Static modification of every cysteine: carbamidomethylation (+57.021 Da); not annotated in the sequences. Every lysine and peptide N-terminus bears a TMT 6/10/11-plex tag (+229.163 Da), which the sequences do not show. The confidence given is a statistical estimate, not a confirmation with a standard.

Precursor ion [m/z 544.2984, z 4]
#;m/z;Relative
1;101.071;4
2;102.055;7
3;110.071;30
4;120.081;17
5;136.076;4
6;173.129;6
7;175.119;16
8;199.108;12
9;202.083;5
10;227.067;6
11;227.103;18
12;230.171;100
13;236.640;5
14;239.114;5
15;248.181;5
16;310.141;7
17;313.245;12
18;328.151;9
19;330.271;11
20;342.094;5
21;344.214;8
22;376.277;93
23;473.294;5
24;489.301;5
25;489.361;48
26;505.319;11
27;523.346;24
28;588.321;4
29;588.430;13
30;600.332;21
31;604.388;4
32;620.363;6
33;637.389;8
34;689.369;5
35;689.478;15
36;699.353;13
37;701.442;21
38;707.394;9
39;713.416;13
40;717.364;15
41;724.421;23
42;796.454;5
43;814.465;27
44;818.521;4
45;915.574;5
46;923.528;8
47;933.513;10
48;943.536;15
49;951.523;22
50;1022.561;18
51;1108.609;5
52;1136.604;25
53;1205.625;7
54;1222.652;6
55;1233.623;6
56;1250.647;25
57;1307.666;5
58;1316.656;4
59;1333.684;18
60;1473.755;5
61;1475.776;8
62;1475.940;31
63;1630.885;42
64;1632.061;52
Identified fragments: 101.071 is Imm-Q, 110.071 is Imm-H, 120.081 is Imm-F, 202.083 is internal SN, 230.171 is whole tag, 239.114 is internal TH, 344.214 is b(1), 376.277 is y(1), 523.346 is y(2), 600.332 is b(3), 620.363 is y(3)-NH3, 637.389 is y(3), 707.394 is y(4)-NH3, 713.416 is b(4), 724.421 is y(4), 796.454 is b(5)-H2O, 814.465 is b(5), 923.528 is a(6), 933.513 is b(6)-H2O, 951.523 is b(6), 1022.561 is b(7), 1108.609 is a(8), 1136.604 is b(8), 1222.652 is a(9), 1233.623 is b(9)-NH3, 1250.647 is b(9), 1333.684 is b(10)-H2O
Assignment: NQQITHANNTVSNFK [99%]
PTMs: only the fixed ones; Formula: C88[13C]8H154N26[15N]2O29; Calculated mass: 2173.1646 Da; Error: -0.0 ppm; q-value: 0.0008; Protein's organism: Homo sapiens

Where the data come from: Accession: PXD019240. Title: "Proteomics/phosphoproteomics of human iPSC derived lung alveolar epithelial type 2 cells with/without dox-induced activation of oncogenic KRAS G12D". Taxon: Homo sapiens. Enzymatic digestion was performed using trypsin. Note that the instrument was Q Exactive HF-X. Peaks come from MaxQuant's processed lists, in which most multiply charged fragments are given as 1+.